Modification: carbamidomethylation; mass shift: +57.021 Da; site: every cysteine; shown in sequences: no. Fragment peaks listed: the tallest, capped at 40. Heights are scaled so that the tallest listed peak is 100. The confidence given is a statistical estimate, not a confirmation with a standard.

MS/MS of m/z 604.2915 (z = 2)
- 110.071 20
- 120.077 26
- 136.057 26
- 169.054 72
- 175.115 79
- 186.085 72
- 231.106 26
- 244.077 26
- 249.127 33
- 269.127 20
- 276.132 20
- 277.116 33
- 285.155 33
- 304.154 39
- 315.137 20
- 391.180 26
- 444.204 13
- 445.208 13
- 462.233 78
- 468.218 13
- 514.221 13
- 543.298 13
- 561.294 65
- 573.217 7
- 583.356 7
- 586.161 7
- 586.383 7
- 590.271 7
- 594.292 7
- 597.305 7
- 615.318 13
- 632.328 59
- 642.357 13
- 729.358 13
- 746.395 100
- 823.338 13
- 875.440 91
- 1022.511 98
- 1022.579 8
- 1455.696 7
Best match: GQFENAVASER - confident, 99%
Monoisotopic mass: 1206.5629 Da; Share of listed intensity explained: 79%; Bond coverage: 9 of 10; Stretches of unproven order: G1-Q2
Assignments: [(746.40, "y7"), (1022.51, "y9"), (875.44, "y8"), (175.12, "y1"), (462.23, "y4"), (186.09, "b2"), (169.05, "b2-NH3"), (561.29, "y5"), (632.33, "y6"), (304.15, "y2"), (277.12, "internal FE"), (285.16, "internal NAV"), (120.08, "immonium F"), (391.18, "y3"), (276.13, "internal QF"), (315.14, "b3-H2O"), (444.20, "b4-H2O"), (445.21, "y4-NH3"), (543.30, "y5-H2O"), (615.32, "y6-NH3"), (729.36, "y7-NH3")]

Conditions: Phosphoproteomic-style LC-MS/MS runs of what is probably Klebsiella pneumoniae, with peptides enriched by hydroxy acid-modified metal oxide chromatography (HAMMOC). Runs include enriched samples, a precipitate fraction and a magA-labelled sample set, each in duplicate. The peptides come from proteins digested with trypsin.